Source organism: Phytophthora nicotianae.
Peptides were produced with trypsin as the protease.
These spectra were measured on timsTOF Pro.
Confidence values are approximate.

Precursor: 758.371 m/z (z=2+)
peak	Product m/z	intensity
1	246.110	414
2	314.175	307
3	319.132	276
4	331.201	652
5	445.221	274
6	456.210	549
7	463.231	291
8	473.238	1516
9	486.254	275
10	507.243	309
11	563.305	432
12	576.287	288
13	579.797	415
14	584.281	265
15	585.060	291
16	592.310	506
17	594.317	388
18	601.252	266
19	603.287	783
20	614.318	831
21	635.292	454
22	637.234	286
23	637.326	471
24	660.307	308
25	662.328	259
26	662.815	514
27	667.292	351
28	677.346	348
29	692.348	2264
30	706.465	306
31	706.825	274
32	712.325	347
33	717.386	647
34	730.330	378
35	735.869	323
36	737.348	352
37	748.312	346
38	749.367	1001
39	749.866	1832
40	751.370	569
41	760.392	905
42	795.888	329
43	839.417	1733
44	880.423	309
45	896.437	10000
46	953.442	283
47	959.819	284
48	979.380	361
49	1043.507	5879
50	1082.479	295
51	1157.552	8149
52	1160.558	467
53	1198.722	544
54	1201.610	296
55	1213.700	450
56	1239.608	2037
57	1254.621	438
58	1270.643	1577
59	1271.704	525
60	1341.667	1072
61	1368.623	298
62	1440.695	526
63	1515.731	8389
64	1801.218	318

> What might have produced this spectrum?
SSAINFGFEESSIK (0.99)

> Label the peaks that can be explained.
896.437 = y8, 1515.731 = prec, 1157.552 = y10, 1043.507 = y9, 692.348 = y6, 749.866 = prec-17^2+, 839.417 = y7, 1270.643 = y11, 473.238 = b5, 1341.667 = y12, 749.367 = prec-18^2+, 603.287 = b6-17, 456.210 = b5-17, 563.305 = y5, 246.110 = b3, 660.307 = b7-17, 1082.479 = b10, 953.442 = b9, 662.328 = y12-18^2+

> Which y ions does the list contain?
y5, y6, y7, y8, y9, y10, y11 and y12.

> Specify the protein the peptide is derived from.
Peptidase M28 domain-containing protein (L917_07567, W2LAI8), residues 143 to 156; the same sequence is also encoded elsewhere (other genes: 4).

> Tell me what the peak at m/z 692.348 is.
m/z 692.348 is labelled y6, which refers to the last 6 residues (EESSIK), charge 1+.